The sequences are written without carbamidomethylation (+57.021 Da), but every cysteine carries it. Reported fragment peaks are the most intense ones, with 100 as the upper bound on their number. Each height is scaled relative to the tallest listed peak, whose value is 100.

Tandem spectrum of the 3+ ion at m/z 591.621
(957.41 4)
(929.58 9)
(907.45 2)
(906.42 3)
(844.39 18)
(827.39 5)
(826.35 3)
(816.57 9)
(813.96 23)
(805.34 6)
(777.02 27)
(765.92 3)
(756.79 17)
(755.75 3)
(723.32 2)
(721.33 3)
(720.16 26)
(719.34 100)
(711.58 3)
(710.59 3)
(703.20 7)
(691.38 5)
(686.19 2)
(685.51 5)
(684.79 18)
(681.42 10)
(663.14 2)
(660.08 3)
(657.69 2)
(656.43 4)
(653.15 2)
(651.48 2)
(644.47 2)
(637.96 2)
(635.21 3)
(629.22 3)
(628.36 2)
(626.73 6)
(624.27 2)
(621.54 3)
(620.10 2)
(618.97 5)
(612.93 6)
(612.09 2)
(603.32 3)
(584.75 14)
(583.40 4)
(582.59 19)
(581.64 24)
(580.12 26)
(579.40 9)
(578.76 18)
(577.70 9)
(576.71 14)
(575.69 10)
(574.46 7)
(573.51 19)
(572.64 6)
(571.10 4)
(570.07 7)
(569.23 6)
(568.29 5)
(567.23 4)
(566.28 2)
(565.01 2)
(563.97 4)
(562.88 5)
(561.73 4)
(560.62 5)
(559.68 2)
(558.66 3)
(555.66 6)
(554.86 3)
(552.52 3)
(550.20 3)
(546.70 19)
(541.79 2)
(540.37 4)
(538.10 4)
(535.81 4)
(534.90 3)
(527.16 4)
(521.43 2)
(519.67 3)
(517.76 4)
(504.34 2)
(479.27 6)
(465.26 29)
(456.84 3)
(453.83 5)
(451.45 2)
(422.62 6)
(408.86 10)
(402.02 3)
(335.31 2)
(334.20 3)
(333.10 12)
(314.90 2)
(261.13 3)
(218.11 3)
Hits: {"RPTNAYLLYCEMNK": "confident, 99%"}
Mods: only the fixed ones | Molecular formula: C77H121N21O23S2 | Backbone bonds with an ion: 7 of 13 | Neutral mass: 1771.841 Da
Peak labels: {"b7(2+)": 408.86, "b8(2+)": 465.26, "y4": 521.43, "b5": 540.37, "b9(2+)": 546.70, "y5": 681.42, "b12(2+)": 756.79, "b13(2+)": 813.96, "b7": 816.57, "y6": 844.39, "b8": 929.58, "y7": 957.41}

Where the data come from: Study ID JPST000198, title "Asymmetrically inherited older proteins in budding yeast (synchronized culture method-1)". Species: Saccharomyces cerevisiae. Experimental condition: material: daughter cells; treatment: alpha-factor synchronization; time: one cell cycle after G1 release; fraction: fraction 21. Peptides were generated by digestion with trypsin. Analysis was carried out on LTQ Orbitrap. MS2 resolution: low (0.5 m/z tolerance).